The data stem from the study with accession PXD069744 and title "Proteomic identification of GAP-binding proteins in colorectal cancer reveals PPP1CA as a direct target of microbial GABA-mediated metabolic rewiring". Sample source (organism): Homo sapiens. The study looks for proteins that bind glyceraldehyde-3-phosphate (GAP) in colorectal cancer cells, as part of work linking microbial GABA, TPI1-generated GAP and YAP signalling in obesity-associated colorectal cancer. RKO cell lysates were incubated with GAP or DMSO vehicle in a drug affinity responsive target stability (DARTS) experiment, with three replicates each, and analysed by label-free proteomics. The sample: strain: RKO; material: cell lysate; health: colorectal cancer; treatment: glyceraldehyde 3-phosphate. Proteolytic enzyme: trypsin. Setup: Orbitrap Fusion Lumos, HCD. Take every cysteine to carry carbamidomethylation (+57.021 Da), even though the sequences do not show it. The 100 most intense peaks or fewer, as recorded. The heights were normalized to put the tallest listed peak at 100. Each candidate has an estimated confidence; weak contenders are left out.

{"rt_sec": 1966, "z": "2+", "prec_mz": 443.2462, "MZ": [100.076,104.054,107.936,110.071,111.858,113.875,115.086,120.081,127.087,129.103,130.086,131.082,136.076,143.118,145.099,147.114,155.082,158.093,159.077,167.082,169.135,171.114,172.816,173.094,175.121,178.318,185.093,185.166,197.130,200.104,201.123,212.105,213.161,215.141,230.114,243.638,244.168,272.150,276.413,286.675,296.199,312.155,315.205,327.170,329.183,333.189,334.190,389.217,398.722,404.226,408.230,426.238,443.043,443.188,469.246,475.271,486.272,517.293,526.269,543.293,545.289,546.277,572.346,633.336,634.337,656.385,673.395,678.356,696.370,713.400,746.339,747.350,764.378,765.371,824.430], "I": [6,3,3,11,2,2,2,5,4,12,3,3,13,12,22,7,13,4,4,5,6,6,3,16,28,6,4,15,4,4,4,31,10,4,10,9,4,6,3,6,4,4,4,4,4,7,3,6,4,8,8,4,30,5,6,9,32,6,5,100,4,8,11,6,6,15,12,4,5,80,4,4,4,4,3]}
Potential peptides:
1. ATGLGPVDR (high)
Mods: none; Molecular formula: C37H64N12O13; Monoisotopic mass: 884.4716 Da; Precursor mass error: +7.1 ppm; Matched intensity: 59%; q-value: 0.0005; Protein: Phosphoribosylformylglycinamidine synthase (PFAS, O15067); Location: 110-118; Order taken from the database: A1-T2, V7-D8
Assigned peaks: {"131.082": "internal TG-CO", "143.118": "internal GL-CO", "145.099": "a2", "155.082": "b2-H2O", "158.093": "y1-NH3", "159.077": "internal TG", "169.135": "internal PV-CO", "171.114": "internal GL", "173.094": "b2", "175.121": "y1", "197.130": "internal PV", "212.105": "b3-H2O", "230.114": "b3", "243.638": "y4(2+)", "272.150": "y5(2+)", "312.155": "internal PVD", "329.183": "internal TGLG", "389.217": "y3", "398.722": "y8-H2O(2+)", "469.246": "y4-NH3", "486.272": "y4", "526.269": "y5-NH3", "543.293": "y5", "656.385": "y6", "696.370": "y7-NH3", "713.400": "y7"}